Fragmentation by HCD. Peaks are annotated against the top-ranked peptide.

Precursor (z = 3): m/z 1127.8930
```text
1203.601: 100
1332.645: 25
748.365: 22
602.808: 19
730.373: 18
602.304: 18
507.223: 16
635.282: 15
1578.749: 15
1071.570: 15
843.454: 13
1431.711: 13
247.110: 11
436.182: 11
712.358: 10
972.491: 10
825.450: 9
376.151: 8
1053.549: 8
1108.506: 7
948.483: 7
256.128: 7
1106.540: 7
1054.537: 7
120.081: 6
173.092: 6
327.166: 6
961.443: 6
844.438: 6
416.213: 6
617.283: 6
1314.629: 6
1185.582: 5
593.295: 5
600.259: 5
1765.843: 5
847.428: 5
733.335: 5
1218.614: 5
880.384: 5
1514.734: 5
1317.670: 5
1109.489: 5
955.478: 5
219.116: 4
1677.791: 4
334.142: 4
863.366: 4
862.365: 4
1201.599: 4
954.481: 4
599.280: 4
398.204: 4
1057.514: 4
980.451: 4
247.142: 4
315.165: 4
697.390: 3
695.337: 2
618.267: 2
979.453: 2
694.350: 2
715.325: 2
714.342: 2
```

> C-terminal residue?
Lysine, K.

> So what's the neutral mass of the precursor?
3380.657 Da [(m/z − 1.00728) × 3].

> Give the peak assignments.
- 1203.60: y11
- 1332.65: y12
- 748.37: y6
- 602.81: y11++ 13C
- 730.37: b8
- 602.30: y11++
- 507.22: y4
- 635.28: y5
- 1578.75: y14
- 1071.57: b11
- 843.45: b9
- 1431.71: y13
- 247.11: internal VM(+15.99)
- 436.18: y3
- 712.36: b8-H2O
- 972.49: b10
- 825.45: b9-H2O
- 376.15: internal M(+15.99)VE
- 1053.55: b11-H2O
- 948.48: y8
- 256.13: b3-H2O
- 1106.54: y10
- 1054.54: b11-NH3
- 120.08: imm F
- 173.09: b2
- 327.17: b4-H2O
- 416.21: b5
- 617.28: b7
- 1314.63: y12-H2O
- 1185.58: y11-H2O
- 593.30: y11-H2O++
- 600.26: b7-NH3
- 847.43: y7
- 1218.61: b12
- 955.48: b10-NH3
- 219.12: internal VM(+15.99)-CO
- 1677.79: y15
- 334.14: internal SVM(+15.99)
- 1201.60: b12-NH3
- 954.48: b10-H2O
- 599.28: b7-H2O
- 398.20: b5-H2O
- 247.14: internal VF
- 315.17: internal SNL

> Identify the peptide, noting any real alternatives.
  TATAASNLIEVFVDGQSVM(+15.99)VEPGTTVLQAC(+57.02)EK, probability 99%

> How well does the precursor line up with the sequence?
Using the theoretical m/z of 1127.8899, one obtains an error of +2.7 ppm.

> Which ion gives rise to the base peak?
m/z 1203.601 is labelled y11, which refers to the last 11 residues (PGTTVLQACEK), charge 1+.

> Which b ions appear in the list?
b2, b5, b7, b8, b9, b10, b11 and b12.